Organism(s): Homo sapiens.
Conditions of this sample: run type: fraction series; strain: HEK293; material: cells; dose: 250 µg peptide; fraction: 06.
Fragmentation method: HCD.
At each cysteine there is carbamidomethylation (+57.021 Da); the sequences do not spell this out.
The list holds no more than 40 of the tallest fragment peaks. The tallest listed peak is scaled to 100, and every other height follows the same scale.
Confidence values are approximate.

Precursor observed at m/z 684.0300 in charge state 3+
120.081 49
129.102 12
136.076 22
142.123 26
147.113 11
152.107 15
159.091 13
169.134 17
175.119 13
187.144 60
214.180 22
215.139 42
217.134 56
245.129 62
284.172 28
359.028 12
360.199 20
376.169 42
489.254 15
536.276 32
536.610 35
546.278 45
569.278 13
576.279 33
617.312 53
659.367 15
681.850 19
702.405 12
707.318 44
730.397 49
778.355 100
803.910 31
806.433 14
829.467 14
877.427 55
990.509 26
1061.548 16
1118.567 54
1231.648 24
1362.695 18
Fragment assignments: imm. F 120.08 | y1-H2O 129.10 | imm. Y 136.08 | y1 147.11 | LT-CO internal 187.14 | LT internal 215.14 | PF-CO internal 217.13 | PF internal 245.13 | y2 284.17 | PFM internal 376.17 | PFML internal 489.25 | y4 576.28 | PFMLGA internal 617.31 | y12 2+ 681.85 | y5 707.32 | y6 778.36 | y14 2+ 803.91 | y7 877.43 | y8 990.51 | y9 1061.55 | y10 1118.57 | y11 1231.65 | y12 1362.70
Top hit: TKLTPFMLGALVAMYEHK
Certainty: high
Close rivals: none close
Mods: none
Monoisotopic mass: 2049.0791 Da
Error: -5.3 ppm
Source protein: Glucose-6-phosphate isomerase (GPI, P06744)
Position in protein: 480-497
Measured neutral mass: 2049.068 Da
Residues the ladder does not order: T1-T4, P5-F6, Y15-E16
Looks chimeric with: LSASSLTM(+15.99)ESFAFLWAGGR (3+), giving y1 175.12 | y4 360.20 | y5 546.28 | y6 659.37 | y7 806.43